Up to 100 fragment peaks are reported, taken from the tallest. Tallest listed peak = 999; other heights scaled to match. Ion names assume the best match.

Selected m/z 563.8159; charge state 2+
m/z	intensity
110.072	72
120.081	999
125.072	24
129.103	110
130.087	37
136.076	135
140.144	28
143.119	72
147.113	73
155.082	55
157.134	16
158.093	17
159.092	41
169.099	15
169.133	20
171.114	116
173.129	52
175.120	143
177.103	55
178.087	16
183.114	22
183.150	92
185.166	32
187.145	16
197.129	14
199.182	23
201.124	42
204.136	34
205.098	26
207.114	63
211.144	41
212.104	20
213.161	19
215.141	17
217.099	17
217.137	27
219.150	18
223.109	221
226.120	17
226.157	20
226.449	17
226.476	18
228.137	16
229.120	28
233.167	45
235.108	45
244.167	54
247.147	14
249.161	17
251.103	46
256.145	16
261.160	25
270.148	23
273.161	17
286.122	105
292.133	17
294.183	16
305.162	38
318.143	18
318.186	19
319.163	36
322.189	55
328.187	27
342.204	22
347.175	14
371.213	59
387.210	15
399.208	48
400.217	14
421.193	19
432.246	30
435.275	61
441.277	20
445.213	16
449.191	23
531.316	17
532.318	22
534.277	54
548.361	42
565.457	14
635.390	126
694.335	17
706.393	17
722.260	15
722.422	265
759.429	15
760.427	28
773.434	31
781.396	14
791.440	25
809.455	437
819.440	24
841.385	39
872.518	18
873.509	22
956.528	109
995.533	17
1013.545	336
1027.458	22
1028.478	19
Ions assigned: 175.120 is y1+, 322.189 is y2+, 435.275 is y3+, 548.361 is y4+, 635.390 is y5+, 722.422 is y6+, 809.455 is y7+, 956.528 is y8+, 1013.545 is y9+, 171.114 is b2+, 318.186 is b3+, 158.093 is y1-NH3+, 305.162 is y2-NH3+, 791.440 is y7-H2O+, 995.533 is y9-H2O+, 143.119 is a2+, 173.129 is int. SL-CO, 177.103 is int. GF-CO, 183.114 is int. SL-H2O, 201.124 is int. SL, 205.098 is int. GF, 207.114 is int. FS-CO, 217.099 is int. FS-H2O, 233.167 is int. LF-CO, 235.108 is int. FS, 261.160 is int. LF, 292.133 is int. GFS, 120.081 is immonium F
Candidates:
1) LGFSSSLLFR [confident]
Modified residues: none
Explained intensity: 58%
Bonds covered: 9 of 9
Residues the ladder does not order: none

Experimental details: The digestion used trypsin. Precursors were fragmented using HCD.